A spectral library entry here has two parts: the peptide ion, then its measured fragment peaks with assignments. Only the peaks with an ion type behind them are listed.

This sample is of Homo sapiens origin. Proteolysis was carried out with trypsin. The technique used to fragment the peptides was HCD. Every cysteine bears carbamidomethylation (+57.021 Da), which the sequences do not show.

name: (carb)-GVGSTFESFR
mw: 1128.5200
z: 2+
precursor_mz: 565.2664
msms:
  - [101.035, 7, "b1"]
  - [102.056, 8, "E immonium"]
  - [120.081, 38, "F immonium"]
  - [172.108, 17, "a2"]
  - [175.119, 15, "y1"]
  - [200.103, 52, "b2"]
  - [257.124, 40, "b3"]
  - [326.146, 10, "b4-18"]
  - [344.157, 9, "b4"]
  - [384.687, 9, "y6-18^2+"]
  - [409.220, 22, "y3"]
  - [456.715, 10, "y8-18^2+"]
  - [538.263, 29, "y4"]
  - [556.263, 11, "parent-18^2+"]
  - [685.331, 47, "y5"]
  - [786.377, 35, "y6"]
  - [873.410, 31, "y7"]
  - [912.420, 13, "y8-18"]
  - [930.432, 100, "y8"]
Probability: 99%

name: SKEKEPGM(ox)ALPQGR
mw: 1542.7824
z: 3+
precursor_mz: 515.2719
msms:
  - [155.082, 1, "int(PG)"]
  - [175.120, 4, "y1"]
  - [198.126, 2, "b2-18"]
  - [216.135, 9, "b2"]
  - [226.120, 2, "int(PQ)"]
  - [229.131, 11, "y4^2+"]
  - [232.143, 2, "y2"]
  - [345.181, 2, "b3"]
  - [360.202, 4, "y3"]
  - [373.156, 1, "int(PGM(ox)A)"]
  - [387.190, 6, "int(EKE)"]
  - [439.242, 1, "y4-18"]
  - [439.750, 2, "y9-64^2+"]
  - [440.231, 5, "y4-17"]
  - [452.220, 6, "b8^2+"]
  - [457.256, 100, "y4"]
  - [471.750, 8, "y9^2+"]
  - [478.733, 2, "b9-18^2+"]
  - [487.739, 16, "b9^2+"]
  - [493.937, 2, "parent-64^3+"]
  - [509.595, 1, "parent-17^3+"]
  - [535.282, 1, "b10-18^2+"]
  - [544.282, 6, "b10^2+"]
  - [553.319, 1, "y5-17"]
  - [570.337, 8, "y5"]
  - [584.308, 2, "b5-18"]
  - [600.319, 5, "y11^2+"]
  - [602.320, 6, "b5"]
  - [641.379, 10, "y6"]
  - [655.833, 4, "y12-18^2+"]
  - [664.842, 16, "y12^2+"]
  - [756.398, 1, "b7"]
  - [788.414, 1, "y7"]
  - [910.477, 4, "b9-64"]
  - [942.499, 5, "y9"]
  - [974.468, 6, "b9"]
Probability: 99%